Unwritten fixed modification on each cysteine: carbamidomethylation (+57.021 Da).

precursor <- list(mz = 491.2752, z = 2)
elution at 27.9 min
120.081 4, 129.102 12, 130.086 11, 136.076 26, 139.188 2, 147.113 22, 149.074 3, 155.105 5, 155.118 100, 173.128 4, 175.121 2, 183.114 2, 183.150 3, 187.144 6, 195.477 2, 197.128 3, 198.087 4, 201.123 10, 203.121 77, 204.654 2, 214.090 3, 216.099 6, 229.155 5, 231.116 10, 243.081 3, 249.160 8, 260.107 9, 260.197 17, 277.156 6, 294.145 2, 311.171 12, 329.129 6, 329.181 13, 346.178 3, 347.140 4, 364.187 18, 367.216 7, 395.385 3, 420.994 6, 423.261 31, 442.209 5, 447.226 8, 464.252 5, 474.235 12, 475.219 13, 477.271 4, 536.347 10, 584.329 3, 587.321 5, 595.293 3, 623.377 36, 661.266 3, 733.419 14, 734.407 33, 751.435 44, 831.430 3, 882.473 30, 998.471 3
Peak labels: y1 +K (147.113), y2 +I (260.197), y3 +Y (423.261), y4 +I (536.347), y5 +S (623.377), y6 +Q (751.435), y7 +M (882.473), b2 +VM (231.116), y1-H2O (129.102), y1-NH3 (130.086), y6-H2O (733.419), y6-NH3 (734.407), y6-H2O^2 (367.216), a2 (203.121), SI-CO internal (173.128), SI-H2O internal (183.114), QS-H2O internal (198.087), SI internal (201.123), QS internal (216.099), IY-CO internal (249.160), MQ internal (260.107), IY internal (277.156), QSI-H2O internal (311.171), MQS-H2O internal (329.129), QSI internal (329.181), SIY-H2O internal (346.178), MQS internal (347.140), SIY internal (364.187), SIYI internal (477.271), Y immonium (136.076)
Likeliest peptide: VMQSIYIK
Conf.: 0.99
Modified residues: none
Elemental formula: C45H76N10O12S
Calculated mass: 980.5365 Da
Precursor mass error: -0.7 ppm
Intensity explained: 69%
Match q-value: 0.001
Observed mass: 980.536 Da
Order taken from the database: none

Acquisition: The protease used was trypsin. MS instrument: Q Exactive HF | fragmentation: HCD.